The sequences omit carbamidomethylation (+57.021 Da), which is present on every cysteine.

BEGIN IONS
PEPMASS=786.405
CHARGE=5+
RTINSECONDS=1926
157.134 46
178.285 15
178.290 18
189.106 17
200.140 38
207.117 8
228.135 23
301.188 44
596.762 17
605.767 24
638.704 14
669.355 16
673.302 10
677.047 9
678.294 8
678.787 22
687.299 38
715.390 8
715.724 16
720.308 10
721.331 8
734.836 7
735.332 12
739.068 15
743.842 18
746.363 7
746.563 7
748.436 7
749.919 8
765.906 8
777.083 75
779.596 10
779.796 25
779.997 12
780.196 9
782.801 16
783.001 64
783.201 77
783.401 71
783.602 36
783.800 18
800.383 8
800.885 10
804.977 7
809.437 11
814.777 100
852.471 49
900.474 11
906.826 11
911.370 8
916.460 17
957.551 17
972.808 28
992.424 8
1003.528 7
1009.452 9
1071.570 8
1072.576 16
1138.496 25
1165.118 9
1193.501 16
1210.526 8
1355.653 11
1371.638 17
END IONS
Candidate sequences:
1. QGQWHVSDASNYLLNADDPAHIALRPSATSLAQVPGK [90%]
PTMs: none | Chemical formula: C172H267N51O55 | Backbone bonds with an ion: 12 of 36 | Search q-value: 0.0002 | Species: Escherichia coli | Stretches of unproven order: Q1-A9, S10-N11, P19-H21, A23-V34, P35-K37
Ions assigned:
ion	m/z
internal LN-28	200.140
internal LN	228.135
y3	301.188
b11-18^2	596.762
b11^2	605.767
y19^3	638.704
y20^3	677.047
b12-18^2	678.294
b12-17^2	678.787
b12^2	687.299
y21^3	715.390
y21^3+i	715.724
b13-18^2	734.836
b13-17^2	735.332
y22^3	739.068
b13^2	743.842
y15^2	748.436
y23^3	777.083
prec-18^5	782.801
prec-17^5	783.001
prec-17^5+i	783.201
prec-17^5+2i	783.401
prec-17^5+3i	783.602
b14^2	800.383
b14^2+i	800.885
y16^2	804.977
y24^3	814.777
y25^3	852.471
y26^3	906.826
y19^2	957.551
b9-17	992.424
b9	1009.452
y21^2	1072.576
y23^2	1165.118
b11-17	1193.501
b11	1210.526

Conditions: Biological source: Escherichia coli. Recorded for this sample: fraction: peptide SEC fraction 6. The peptides result from digestion with trypsin. Instrument: Orbitrap Fusion Lumos, HCD.